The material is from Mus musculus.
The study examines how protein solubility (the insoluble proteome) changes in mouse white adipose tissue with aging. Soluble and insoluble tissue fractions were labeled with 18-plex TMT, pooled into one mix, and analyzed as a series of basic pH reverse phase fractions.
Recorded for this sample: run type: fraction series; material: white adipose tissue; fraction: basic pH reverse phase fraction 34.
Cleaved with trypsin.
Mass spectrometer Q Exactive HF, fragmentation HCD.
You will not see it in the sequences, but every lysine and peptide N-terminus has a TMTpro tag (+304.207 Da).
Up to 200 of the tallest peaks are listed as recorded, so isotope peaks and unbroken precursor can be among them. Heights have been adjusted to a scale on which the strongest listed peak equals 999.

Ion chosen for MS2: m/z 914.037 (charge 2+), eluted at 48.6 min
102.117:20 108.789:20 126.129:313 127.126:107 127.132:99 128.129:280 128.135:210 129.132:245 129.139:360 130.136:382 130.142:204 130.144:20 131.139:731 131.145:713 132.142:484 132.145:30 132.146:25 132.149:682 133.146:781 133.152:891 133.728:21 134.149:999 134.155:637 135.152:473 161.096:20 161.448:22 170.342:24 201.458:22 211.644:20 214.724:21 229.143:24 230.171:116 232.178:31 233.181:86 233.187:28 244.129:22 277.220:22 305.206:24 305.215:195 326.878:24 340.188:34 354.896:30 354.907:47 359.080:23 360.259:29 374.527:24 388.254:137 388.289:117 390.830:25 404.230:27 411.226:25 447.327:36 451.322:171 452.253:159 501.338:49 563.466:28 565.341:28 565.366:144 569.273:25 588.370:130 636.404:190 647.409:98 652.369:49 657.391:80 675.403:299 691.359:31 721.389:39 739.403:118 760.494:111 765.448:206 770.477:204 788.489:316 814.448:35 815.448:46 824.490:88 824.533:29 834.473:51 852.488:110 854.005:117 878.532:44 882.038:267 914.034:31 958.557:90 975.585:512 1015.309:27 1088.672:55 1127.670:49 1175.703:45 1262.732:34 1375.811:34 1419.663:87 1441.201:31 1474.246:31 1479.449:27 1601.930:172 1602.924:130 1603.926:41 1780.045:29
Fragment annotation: y1 (451.322) | y2 (565.366) | y3 (636.404) | y4 (765.448) | y5 (878.532) | y6 (975.585) | y7 (1088.672) | y8 (1175.703) | y9 (1262.732) | y10 (1375.811) | b1 (452.253) | b2 (565.341) | b3 (652.369) | b4 (739.403) | b5 (852.488) | y6-NH3 (958.557) | b2-CH4SO (501.338) | b3-CH4SO (588.370) | b4-CH4SO (675.403) | b4-H2O (721.389) | b5-CH4SO (788.489) | b5-H2O (834.473) | b8-CH4SO (1127.670) | a5 (824.490) | precursor-CH4SO++ (882.038) | precursor++ (914.034) | int PIE (340.188) | int PIEA (411.226) | cleaved tag (305.215) | reporter (126.129) | reporter (127.126) | reporter (127.132) | reporter (128.129) | reporter (128.135) | reporter (129.132) | reporter (129.139) | reporter (130.136) | reporter (130.142) | reporter (130.144) | reporter (131.139) | reporter (131.145) | reporter (132.142) | reporter (132.145) | reporter (132.146) | reporter (132.149) | reporter (133.146) | reporter (133.152) | reporter (134.149) | reporter (134.155) | reporter (135.152)
Best match: M(ox)ISSLPIEANK
Certainty: 99%
Mods: oxidation on M1; Chemical formula: C68[13C]14H141N15[15N]4O24S; Bond coverage: 10 of 10; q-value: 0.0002; Order not shown by the fragments: none